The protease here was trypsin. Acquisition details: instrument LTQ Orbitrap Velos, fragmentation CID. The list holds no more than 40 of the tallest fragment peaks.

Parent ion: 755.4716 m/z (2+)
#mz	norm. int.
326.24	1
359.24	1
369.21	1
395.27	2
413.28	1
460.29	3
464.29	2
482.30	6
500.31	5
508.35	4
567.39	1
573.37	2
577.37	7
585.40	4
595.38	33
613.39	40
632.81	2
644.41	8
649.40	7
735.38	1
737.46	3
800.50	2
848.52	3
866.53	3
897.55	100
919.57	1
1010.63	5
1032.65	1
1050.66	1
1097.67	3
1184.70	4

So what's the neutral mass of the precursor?
1508.929 Da; that is (m/z − 1.00728) times 2.

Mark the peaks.
y3 +AIR: 359.24
y4 +T: 460.29
y5 +I: 573.37
y6 +A: 644.41
y8 +GV: 800.50
y9 +P: 897.55
y10 +I: 1010.63
y11 +S: 1097.67
y12 +S: 1184.70
y13 2+ +L: 649.40
b3 +VLL: 326.24
b4 +S: 413.28
b5 +S: 500.31
b6 +I: 613.39
b9 +PGV: 866.53
b11 +AI: 1050.66
b4-H2O: 395.27
b5-H2O: 482.30
b6-H2O: 595.38
b9-H2O: 848.52
b10-H2O: 919.57
b11-H2O: 1032.65
a6: 585.40

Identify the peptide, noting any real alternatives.
VLLSSIPGVAITAIR (very high, 99%)